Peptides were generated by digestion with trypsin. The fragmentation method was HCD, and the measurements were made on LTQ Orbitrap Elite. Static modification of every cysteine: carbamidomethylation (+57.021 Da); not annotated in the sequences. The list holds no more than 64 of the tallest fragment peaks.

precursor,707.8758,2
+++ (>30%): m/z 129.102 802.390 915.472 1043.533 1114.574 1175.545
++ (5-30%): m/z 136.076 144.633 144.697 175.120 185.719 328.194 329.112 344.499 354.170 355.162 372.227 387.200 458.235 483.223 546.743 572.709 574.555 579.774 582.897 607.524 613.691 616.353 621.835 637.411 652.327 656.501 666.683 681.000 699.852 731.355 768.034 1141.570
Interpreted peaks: 175.120 (y1) | 387.200 (y3) | 458.235 (y4) | 731.355 (y6) | 802.390 (y7) | 915.472 (y8) | 1043.533 (y9) | 1114.574 (y10) | 621.835 (y11²⁺) | 372.227 (b4)
Ranking:
  ATKAQIACLAPDR | confident
Modified residues: only the fixed ones; Elemental formula: C59H103N19O19S; Theoretical neutral mass: 1413.7398 Da; Error: -2.0 ppm; Share of listed intensity explained: 39%; Backbone bonds with an ion: 9 of 12; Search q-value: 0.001; Observed mass: 1413.737 Da; Residues whose order the peaks leave open: A1-T2, C8-L9, P11-D12